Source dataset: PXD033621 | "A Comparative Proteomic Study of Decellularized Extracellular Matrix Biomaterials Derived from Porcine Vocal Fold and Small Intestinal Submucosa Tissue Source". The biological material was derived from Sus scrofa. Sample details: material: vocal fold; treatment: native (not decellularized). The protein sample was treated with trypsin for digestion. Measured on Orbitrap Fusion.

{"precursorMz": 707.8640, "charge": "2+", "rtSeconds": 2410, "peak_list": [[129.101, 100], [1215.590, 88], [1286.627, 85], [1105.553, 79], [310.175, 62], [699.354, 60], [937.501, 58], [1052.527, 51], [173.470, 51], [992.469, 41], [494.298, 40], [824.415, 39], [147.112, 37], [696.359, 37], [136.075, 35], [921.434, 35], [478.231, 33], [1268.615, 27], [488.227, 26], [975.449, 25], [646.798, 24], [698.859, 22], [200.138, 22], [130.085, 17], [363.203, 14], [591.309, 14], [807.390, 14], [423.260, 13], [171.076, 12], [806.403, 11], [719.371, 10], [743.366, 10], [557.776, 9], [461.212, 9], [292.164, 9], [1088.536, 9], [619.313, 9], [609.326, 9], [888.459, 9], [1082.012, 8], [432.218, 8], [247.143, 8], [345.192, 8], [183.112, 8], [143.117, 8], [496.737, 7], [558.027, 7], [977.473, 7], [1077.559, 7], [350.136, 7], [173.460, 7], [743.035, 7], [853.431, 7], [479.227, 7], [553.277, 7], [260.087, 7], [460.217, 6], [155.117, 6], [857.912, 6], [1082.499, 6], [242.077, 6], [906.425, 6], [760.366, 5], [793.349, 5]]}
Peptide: KAYDLQSDAIYK
Estimated confidence: 50%
Other possibilities: KAYDLQSDALYK (50%)
I/L variants: identical fragment masses.
Measured neutral mass: 1413.713 Da
Peak assignments for the leading candidate: 129.101: y1-H2O; 130.085: y1-NH3; 136.075: Imm-Y; 147.112: y1; 183.112: b2-NH3; 200.138: b2; 292.164: y2-H2O; 310.175: y2; 345.192: b3-H2O; 350.136: internal AYD; 363.203: b3; 423.260: y3; 460.217: b4-H2O; 478.231: b4; 488.227: b9-NH3(2+); 494.298: y4; 496.737: b9(2+); 553.277: b10(2+); 591.309: b5; 609.326: y5; 696.359: y6; 698.859: prec-H2O(2+); 699.354: prec-NH3(2+); 719.371: b6; 806.403: b7; 807.390: y7-NH3; 824.415: y7; 921.434: b8; 937.501: y8; 975.449: b9-NH3; 992.469: b9; 1052.527: y9; 1077.559: a10; 1088.536: b10-NH3; 1105.553: b10; 1215.590: y10; 1268.615: b11; 1286.627: y11